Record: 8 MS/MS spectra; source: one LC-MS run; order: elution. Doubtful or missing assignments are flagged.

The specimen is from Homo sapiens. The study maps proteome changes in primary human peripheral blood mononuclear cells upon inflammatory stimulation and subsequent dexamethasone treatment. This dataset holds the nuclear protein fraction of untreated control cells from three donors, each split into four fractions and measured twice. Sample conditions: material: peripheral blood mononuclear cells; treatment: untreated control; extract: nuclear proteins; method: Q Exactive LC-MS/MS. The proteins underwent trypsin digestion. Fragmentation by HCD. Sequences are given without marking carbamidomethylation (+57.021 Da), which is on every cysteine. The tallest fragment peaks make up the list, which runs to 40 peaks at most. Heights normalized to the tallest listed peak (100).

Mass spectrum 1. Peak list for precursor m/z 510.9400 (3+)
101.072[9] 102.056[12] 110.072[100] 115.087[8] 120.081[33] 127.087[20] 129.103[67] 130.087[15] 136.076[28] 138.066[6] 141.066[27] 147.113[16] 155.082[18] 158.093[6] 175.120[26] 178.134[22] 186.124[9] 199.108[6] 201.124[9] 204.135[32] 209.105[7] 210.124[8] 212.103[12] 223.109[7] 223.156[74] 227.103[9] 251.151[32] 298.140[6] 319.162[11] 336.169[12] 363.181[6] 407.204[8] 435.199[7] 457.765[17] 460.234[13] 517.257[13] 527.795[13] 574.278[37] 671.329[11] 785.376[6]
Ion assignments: 147.113 y1 +K | 204.135 y2 +G | 319.162 y3 +D | 251.151 b2 +HI | 407.204 b7(2+) | 129.103 y1-H2O | 130.087 y1-NH3 | 186.124 y2-H2O | 223.156 a2 | 298.140 PEA internal | 435.199 PEAH internal | 101.072 immonium Q | 102.056 immonium E | 110.072 immonium H
Proposed sequence: HIPEAHQATLLDGK with an M+1 precursor
Confidence: high
Formula: C67H108N20O21; Protein match: Biorientation of chromosomes in cell division protein 1-like 1 (BOD1L1, Q8NFC6); Protein's organism: Homo sapiens; Residues the ladder does not order: H1-I2, P3-Q7, A8-L11

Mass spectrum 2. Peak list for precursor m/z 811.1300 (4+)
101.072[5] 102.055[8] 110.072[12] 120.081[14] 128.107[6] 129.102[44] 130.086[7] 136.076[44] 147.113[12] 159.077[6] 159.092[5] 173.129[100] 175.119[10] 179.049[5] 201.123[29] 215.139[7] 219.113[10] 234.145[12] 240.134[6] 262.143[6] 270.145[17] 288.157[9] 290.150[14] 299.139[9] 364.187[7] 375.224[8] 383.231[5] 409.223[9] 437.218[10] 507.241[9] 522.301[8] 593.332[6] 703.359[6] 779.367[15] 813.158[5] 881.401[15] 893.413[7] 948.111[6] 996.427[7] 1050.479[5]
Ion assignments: 147.113 y1 +K | 234.145 y2 +S | 507.241 y5 +SGE | 881.401 y8 +STW | 996.427 y9 +N(+0.98) | 779.367 y14(2+) | 1050.479 y19(2+) | 893.413 y24(3+) | 201.123 b2 +SI | 288.157 b3 +S | 129.102 y1-H2O | 130.086 y1-NH3 | 270.145 b3-H2O | 383.231 b4-H2O | 173.129 a2 | 159.077 TG internal | 364.187 SLY internal | 101.072 immonium Q | 102.055 immonium E | 136.076 immonium Y | 159.092 immonium W
Proposed sequence: SISLYYTGEKGQNQDYRGGKN(+0.98)STWSGESK
Confidence: high
Formula: C139H209N39O51; Protein match: Nucleolin (NCL, P19338); Protein's organism: Homo sapiens; Residues the ladder does not order: S1-I2, L4-Y5, Y6-K10, G11-D15, Y16-K20, S22-W24, S25-E27

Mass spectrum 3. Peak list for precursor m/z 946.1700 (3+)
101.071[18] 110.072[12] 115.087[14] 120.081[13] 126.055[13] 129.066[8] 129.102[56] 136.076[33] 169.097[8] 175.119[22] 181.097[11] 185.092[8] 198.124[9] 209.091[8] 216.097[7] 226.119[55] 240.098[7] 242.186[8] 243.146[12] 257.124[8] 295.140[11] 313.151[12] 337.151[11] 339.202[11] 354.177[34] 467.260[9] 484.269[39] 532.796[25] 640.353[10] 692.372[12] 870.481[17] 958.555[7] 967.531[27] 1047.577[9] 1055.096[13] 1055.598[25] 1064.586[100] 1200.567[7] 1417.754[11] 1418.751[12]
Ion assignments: 175.119 y1 +R | 870.481 y8 | 967.531 y9 +P | 484.269 y9(2+) | 1064.586 y10 +P | 532.796 y10(2+) | 1417.754 y13 +PQQ | 1418.751 p(2+) | 295.140 QPS-H2O internal | 313.151 QPS internal | 339.202 QPL internal | 354.177 QQP internal | 467.260 QPLQ internal | 692.372 PQPLQQ internal | 101.071 immonium Q
Proposed sequence: (+43.01)-MLKPQPLQQPSQPQQPPPTQQAVAR
Confidence: low

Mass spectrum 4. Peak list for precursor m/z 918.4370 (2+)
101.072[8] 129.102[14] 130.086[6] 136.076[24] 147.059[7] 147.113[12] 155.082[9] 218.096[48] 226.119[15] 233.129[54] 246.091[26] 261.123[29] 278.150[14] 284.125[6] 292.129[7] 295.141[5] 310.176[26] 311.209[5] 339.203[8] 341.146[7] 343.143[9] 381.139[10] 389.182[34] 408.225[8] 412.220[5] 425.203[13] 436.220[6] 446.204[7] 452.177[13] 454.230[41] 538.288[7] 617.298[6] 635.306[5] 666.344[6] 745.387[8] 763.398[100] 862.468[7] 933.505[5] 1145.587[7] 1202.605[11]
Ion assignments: 147.113 y1 +K | 310.176 y2 +Y | 425.203 y3 +D | 538.288 y4 +L | 666.344 y6 +GA | 763.398 y7 +P | 862.468 y8 +V | 933.505 y9 +A | 1145.587 y11 +PD | 1202.605 y12 +G | 246.091 b2 +(+43.01)-MA | 343.143 b3 +P | 129.102 y1-H2O | 130.086 y1-NH3 | 745.387 y7-H2O | 147.059 a1 | 218.096 a2 | 155.082 GP internal | 226.119 PGA internal | 233.129 PY-CO internal | 261.123 PY internal | 284.125 PDA internal | 292.129 YQ internal | 339.203 PGAL internal | 341.146 GPDA internal | 389.182 PYQ internal | 446.204 PYQG internal | 454.230 PGALD internal | 617.298 PGALDY internal | 101.072 immonium Q | 136.076 immonium Y
Proposed sequence: (+43.01)-MAPYQGPDAVPGALDYK
Confidence: very high
Formula: C82H122N20O26S; Protein match: Alpha-actinin-4 (ACTN4, O43707); Protein's organism: Homo sapiens; Residues the ladder does not order: M1-A2, Y4-Q5, P7-D8, G12-A13

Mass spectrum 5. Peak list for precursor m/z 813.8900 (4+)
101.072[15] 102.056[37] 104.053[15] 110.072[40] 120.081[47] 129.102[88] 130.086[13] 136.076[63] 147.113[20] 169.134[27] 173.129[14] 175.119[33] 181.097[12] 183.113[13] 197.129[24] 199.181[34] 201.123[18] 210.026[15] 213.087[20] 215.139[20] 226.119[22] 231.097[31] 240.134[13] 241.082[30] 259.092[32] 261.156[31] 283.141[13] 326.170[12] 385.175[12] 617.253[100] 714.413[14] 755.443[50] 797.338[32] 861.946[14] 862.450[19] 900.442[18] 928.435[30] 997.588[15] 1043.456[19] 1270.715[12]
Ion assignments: 147.113 y1 +K | 261.156 y2 +N | 755.443 y7 | 997.588 y9 +NK | 1270.715 y12 +SSV | 861.946 y16(2+) | 617.253 b5 | 928.435 b8 +PTL | 129.102 y1-H2O | 130.086 y1-NH3 | 797.338 b7-H2O | 900.442 a8 | 283.141 PGQ internal | 101.072 immonium Q | 102.056 immonium E | 104.053 immonium M | 136.076 immonium Y | 862.450 y16(2+) iso1
Proposed sequence: SREEDPTLTEEEISAMYSSVNKPGQLVNK with an M+1 precursor
Confidence: high
Formula: C137H223N37O52S; Protein match: Phosphoprotein associated with glycosphingolipid-enriched microdomains 1 (PAG1, Q9NWQ8); Protein's organism: Homo sapiens; Residues the ladder does not order: S1-D5, P6-L8, T9-I13, S14-Y17, S18-V20, N21-K22, P23-V27

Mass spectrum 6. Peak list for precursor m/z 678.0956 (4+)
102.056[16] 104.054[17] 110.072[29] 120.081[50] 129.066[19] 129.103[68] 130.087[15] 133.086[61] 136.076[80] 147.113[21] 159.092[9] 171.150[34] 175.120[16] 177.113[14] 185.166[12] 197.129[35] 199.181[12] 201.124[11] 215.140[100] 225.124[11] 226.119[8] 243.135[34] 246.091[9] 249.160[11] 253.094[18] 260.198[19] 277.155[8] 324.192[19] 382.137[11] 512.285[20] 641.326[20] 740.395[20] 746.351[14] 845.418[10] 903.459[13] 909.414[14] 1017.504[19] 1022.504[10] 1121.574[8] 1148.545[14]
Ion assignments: 147.113 y1 +K | 260.198 y2 +L | 512.285 y4 +HD | 641.326 y5 +E | 740.395 y6 +V | 903.459 y7 +Y | 1017.504 y8 +N | 1148.545 y9 +M | 243.135 b2 +EI | 129.103 y1-H2O | 130.087 y1-NH3 | 225.124 b2-H2O | 324.192 b3-H2O | 102.056 a1 | 215.140 a2 | 246.091 NM internal | 249.160 IY-CO internal | 253.094 HD internal | 277.155 IY internal | 382.137 EHD internal | 104.054 immonium M | 110.072 immonium H | 136.076 immonium Y
Proposed sequence: EIVVGSNMDKIYIVMNYVEHDLK
Confidence: high
Formula: C121H193N29O37S2; Residues the ladder does not order: E1-I2, V3-V14, H20-D21

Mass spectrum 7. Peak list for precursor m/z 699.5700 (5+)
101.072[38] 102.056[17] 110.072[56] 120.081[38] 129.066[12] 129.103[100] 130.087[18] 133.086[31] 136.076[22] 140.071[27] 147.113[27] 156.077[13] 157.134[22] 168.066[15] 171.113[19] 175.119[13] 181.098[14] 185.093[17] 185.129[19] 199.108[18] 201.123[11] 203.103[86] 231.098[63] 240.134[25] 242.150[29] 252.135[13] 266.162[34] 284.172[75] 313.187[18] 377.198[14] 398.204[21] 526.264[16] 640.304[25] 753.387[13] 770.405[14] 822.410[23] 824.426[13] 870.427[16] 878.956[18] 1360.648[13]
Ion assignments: 147.113 y1 +K | 284.172 y2 +H | 822.410 y14(2+) | 878.956 y15(2+) +L | 231.098 b2 +TE | 129.103 y1-H2O | 130.087 y1-NH3 | 266.162 y2-H2O | 203.103 a2 | 313.187 ALQ internal | 398.204 PTAQ internal | 526.264 PTAQQ internal | 640.304 PTAQQN internal | 101.072 immonium Q | 102.056 immonium E | 110.072 immonium H | 120.081 immonium F
Proposed sequence: TEPTAQQNLALQLAEKLGSLVENNERVFDHK with an M+1 precursor
Confidence: low

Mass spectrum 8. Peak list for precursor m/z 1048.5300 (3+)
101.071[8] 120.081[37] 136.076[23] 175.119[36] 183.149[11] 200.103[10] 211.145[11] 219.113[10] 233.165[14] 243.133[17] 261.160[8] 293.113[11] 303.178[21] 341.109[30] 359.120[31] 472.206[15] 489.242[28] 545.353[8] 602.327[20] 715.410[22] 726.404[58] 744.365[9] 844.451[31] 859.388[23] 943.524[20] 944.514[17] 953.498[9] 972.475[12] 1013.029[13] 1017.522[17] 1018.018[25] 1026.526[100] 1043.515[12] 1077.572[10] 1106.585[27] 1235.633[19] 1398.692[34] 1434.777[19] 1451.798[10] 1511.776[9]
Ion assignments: 175.119 y1 +R | 303.178 y2 +Q | 489.242 y4 +GE | 602.327 y5 +L | 715.410 y6 +I | 844.451 y7 +E | 943.524 y8 +V | 1106.585 y9 +Y | 1235.633 y10 +E | 1398.692 y11 +Y | 1511.776 y12 +I | 744.365 b6 | 859.388 b7 +D | 972.475 b8 +I | 1043.515 b9 +A | 200.103 AQ internal | 219.113 AF internal | 233.165 FL-CO internal | 243.133 LE internal | 261.160 FL internal | 293.113 YE internal | 101.071 immonium Q | 120.081 immonium F | 136.076 immonium Y
Proposed sequence: DTERNKDIAFLEAQIYEYVEILGEQR with an M+1 precursor
Confidence: high
Formula: C139H216N36O47; Protein match: Splicing factor 3A subunit 3 (SF3A3, Q12874); Protein's organism: Homo sapiens; Residues the ladder does not order: D1-K6, F10-Q14, G23-E24